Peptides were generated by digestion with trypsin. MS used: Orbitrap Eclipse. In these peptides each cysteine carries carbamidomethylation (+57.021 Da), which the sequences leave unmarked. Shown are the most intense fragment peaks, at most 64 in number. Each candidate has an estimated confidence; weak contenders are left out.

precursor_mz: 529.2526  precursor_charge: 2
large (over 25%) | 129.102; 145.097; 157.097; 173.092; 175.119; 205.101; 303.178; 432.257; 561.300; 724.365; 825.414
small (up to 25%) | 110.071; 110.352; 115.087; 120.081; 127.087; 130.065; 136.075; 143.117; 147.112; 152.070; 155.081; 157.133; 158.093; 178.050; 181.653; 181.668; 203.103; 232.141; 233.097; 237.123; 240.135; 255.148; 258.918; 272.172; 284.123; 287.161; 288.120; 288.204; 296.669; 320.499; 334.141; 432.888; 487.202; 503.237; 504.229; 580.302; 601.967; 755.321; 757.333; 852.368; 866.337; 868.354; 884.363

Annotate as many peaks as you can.
175.119 is y1 +R, 232.141 is y2 +G, 432.257 is y4 +VT, 561.300 is y5 +E, 724.365 is y6 +Y, 825.414 is y7 +T, 233.097 is b2 +TM, 334.141 is b3 +T, 158.093 is y1-NH3, 205.101 is a2, 136.075 is imm(Y)

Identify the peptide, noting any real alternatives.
{"TMTYEVTGR": "confident"}

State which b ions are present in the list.
b2 and b3.

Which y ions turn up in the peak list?
y1, y2, y4, y5, y6 and y7.